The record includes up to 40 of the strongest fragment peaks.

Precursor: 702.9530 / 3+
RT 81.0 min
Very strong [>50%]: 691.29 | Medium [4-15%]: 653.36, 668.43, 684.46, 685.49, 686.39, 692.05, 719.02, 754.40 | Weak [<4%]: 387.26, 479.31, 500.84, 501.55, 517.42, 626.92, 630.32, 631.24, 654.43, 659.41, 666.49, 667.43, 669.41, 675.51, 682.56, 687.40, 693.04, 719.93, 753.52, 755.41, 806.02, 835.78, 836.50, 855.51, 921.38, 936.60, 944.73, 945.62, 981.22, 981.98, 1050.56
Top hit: SLGEC[+57.0215]C[+57.0215]DVEDSTTC[+71.0371]FNAK
Est. probability: 40%
Other contenders: none
Explained peaks:
y4: 479.31
y5: 653.36
y6: 754.40
b11++: 626.92
b17++: 981.22
b12-H2O++: 668.43
b13-H2O++: 719.02
y6 isotope: 755.41

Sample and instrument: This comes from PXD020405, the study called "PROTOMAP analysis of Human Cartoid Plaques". The sample was taken from Homo sapiens. Recorded for this sample: material: carotid atherosclerotic plaque tissue; clinical group: carotid atherosclerosis; method: SDS-PAGE in-gel tryptic digest, label-free LC-MS/MS; fraction: gel band 10. Cleaved with trypsin. Precursor fragmentation: CID. MS2 resolution: low (0.5 m/z tolerance).